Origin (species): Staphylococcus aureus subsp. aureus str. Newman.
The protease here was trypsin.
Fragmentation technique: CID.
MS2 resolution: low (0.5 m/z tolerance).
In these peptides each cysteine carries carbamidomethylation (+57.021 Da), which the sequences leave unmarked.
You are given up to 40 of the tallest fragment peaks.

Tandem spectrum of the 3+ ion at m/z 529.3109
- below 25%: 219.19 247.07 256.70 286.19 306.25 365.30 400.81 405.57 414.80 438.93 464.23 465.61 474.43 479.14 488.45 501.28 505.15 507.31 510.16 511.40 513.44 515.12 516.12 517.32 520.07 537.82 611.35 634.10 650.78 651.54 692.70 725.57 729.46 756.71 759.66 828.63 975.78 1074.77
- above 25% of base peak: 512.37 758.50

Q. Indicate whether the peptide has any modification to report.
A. Yes, namely a heavy SILAC label on K1, a heavy SILAC label on K4 and a heavy SILAC label on R13.

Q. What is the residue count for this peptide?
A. 13 residues in total.

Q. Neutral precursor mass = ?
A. Taking the proton mass 1.00728 off the m/z and then multiplying by 3 gives 1584.911 Da.

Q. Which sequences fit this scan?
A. K[+8.0142]LDK[+8.0142]EVVFVPETR[+10.0083] - 0.99

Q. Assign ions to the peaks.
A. 256.70: y4²⁺, 286.19: y2, 306.25: y5²⁺, 414.80: b7²⁺, 488.45: b8²⁺, 501.28: b4, 512.37: y4, 513.44: y4 isotope, 537.82: b9²⁺, 611.35: y5 or y10²⁺, 650.78: b11²⁺, 725.57: y12²⁺, 729.46: b6, 758.50: y6, 759.66: y6 isotope, 828.63: b7, 975.78: b8, 1074.77: b9

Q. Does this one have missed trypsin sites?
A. No missed cleavages.